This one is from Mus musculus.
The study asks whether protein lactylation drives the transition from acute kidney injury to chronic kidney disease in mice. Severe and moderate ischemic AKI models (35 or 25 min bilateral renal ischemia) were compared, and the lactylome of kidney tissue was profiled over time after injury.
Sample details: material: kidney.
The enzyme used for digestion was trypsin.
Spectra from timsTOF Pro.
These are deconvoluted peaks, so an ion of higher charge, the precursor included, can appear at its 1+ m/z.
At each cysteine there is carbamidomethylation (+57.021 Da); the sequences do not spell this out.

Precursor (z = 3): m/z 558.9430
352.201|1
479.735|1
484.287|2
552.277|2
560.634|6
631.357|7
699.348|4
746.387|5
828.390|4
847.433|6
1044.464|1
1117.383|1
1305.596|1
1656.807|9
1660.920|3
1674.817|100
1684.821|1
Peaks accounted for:
m/z 1674.817: p
m/z 631.357: y5
m/z 847.433: y7
m/z 746.387: y6
m/z 699.348: b5
m/z 828.390: b6
m/z 484.287: y4
m/z 552.277: b4
m/z 479.735: y8-H2O 2+
m/z 1044.464: b8
m/z 352.201: b2
Top hit: K(hib)HEAFETDFTVHK
Chance of being right: 0.90
Could also be: none close
Molecular formula: C76H111N19O24
Mass error: +1.3 ppm
Intensity explained: 86%
Backbone bonds with an ion: 7 of 12
From protein: Spectrin alpha chain, non-erythrocytic 1 (Sptan1, P16546)
Observed mass: 1673.807 Da